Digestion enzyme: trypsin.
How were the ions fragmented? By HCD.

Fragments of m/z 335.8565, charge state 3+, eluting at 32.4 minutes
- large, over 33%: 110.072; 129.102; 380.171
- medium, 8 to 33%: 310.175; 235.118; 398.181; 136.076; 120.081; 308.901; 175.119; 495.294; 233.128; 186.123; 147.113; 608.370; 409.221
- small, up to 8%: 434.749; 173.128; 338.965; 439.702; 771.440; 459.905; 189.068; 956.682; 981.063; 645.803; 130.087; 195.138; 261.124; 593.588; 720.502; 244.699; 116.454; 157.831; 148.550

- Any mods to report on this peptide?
  No, none to report.

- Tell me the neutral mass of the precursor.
  That works out to 1004.548 Da: (m/z − 1.00728) × 3.

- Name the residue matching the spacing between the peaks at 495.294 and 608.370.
  A difference of 113.076 is observed; it matches leucine or isoleucine (L/I), residue mass 113.084.

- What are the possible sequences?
  HPYLGKYK
Estimated confidence: confident

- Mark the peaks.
  - 147.113: y1
- 310.175: y2
- 495.294: y4
- 608.370: y5
- 771.440: y6
- 434.749: y7(2+)
- 235.118: b2
- 398.181: b3
- 129.102: y1-H2O
- 130.087: y1-NH3
- 380.171: b3-H2O
- 186.123: internal GK
- 233.128: internal PY-CO
- 261.124: internal PY
- 110.072: imm. H
- 136.076: imm. Y

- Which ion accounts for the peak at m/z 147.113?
  Peak at m/z 147.113, assigned y1: the last residue (K), charge 1+.

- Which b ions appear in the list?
  b2 and b3.

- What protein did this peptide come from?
  Aldehyde oxidase (AOX1, Q06278), residues 849 to 856.